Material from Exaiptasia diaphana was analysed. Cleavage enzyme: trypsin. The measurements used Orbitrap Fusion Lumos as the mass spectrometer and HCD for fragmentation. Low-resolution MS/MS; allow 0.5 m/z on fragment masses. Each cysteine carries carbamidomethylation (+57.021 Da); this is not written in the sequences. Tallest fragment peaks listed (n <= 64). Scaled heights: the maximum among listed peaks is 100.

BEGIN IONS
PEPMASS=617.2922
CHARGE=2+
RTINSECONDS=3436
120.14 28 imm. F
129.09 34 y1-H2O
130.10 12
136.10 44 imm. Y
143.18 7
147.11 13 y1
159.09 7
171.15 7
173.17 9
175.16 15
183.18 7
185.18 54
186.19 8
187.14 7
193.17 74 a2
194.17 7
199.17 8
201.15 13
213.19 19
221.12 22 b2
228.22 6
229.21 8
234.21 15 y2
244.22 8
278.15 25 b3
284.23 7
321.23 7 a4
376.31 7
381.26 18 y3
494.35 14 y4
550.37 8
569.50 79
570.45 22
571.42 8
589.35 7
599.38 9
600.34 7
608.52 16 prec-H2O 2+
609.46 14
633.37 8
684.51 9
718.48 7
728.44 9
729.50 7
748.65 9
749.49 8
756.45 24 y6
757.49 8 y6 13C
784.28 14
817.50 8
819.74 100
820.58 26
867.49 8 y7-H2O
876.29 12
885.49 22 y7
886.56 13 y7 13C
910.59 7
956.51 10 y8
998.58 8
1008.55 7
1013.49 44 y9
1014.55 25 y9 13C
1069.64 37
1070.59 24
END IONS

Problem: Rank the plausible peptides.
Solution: GYGAEFDLFSK, probability 99%

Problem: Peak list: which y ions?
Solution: y1, y2, y3, y4, y6, y7, y8 and y9.

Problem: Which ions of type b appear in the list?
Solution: b2 and b3.

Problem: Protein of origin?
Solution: Glutathione peroxidase (A0A913XGN7), residues 132 to 142.